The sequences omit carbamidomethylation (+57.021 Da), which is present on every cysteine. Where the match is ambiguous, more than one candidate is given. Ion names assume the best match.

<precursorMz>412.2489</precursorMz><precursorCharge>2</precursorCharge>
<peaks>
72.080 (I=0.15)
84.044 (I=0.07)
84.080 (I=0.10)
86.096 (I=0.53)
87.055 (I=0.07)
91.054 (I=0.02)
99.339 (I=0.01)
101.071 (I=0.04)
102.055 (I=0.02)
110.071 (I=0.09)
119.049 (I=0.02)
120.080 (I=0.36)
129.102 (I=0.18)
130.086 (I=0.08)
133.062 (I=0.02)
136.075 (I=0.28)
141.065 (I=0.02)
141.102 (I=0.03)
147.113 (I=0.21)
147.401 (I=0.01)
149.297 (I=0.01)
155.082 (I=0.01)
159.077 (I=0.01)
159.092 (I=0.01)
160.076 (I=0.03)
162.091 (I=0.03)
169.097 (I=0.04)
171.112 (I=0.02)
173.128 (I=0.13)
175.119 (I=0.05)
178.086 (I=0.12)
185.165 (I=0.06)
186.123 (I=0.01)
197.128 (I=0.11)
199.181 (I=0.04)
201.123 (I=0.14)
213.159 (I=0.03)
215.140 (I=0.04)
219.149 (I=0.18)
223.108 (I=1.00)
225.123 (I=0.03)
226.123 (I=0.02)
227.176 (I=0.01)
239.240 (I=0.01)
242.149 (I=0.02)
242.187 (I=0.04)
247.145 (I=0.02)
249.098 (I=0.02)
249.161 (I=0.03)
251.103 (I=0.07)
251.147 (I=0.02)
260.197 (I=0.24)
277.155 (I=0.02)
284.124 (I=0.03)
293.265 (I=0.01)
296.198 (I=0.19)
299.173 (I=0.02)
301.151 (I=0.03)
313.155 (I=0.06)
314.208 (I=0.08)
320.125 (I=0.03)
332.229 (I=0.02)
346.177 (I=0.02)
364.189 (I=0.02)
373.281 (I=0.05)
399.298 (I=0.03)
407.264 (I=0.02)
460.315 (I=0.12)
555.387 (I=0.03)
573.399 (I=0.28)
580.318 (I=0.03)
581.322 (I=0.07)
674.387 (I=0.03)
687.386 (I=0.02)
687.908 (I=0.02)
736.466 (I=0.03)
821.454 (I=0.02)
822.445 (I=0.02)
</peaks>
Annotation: 147.11 = y1 +K, 260.20 = y2 +L, 373.28 = y3 +I, 460.32 = y4 +S, 573.40 = y5 +L, 736.47 = y6 +Y, 251.10 = b2 +SY, 364.19 = b3 +L, 129.10 = y1-H2O, 130.09 = y1-NH3, 242.19 = y2-H2O, 555.39 = y5-H2O, 346.18 = b3-H2O, 223.11 = a2, 173.13 = int(LS-CO), 199.18 = int(IL-CO), 201.12 = int(LS), 227.18 = int(IL), 249.16 = int(YL-CO), 277.16 = int(YL), 296.20 = int(LSI-H2O), 314.21 = int(LSI), 84.08 = immonium K-NH3, 86.10 = immonium L/I, 136.08 = immonium Y
Best candidate: SYLSILK (confidence 0.99)
Mods: none; Formula: C39H66N8O11; Calculated monoisotopic mass: 822.4851 Da; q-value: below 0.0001; From protein: Alpha-glucan water dikinase 1, putative (TGME49_214260, S8G4I1); Protein's organism: Toxoplasma gondii; Observed mass: 822.483 Da; Order not fixed by the main ion series: none

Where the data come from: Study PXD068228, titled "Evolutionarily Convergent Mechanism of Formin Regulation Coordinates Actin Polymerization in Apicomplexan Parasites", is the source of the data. The sample was sourced from Toxoplasma gondii ME49. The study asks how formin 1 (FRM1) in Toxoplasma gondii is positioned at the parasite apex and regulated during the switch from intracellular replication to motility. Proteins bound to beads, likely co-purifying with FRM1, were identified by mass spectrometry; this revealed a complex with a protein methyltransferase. The digest was prepared with trypsin. The spectra were recorded on Orbitrap Eclipse.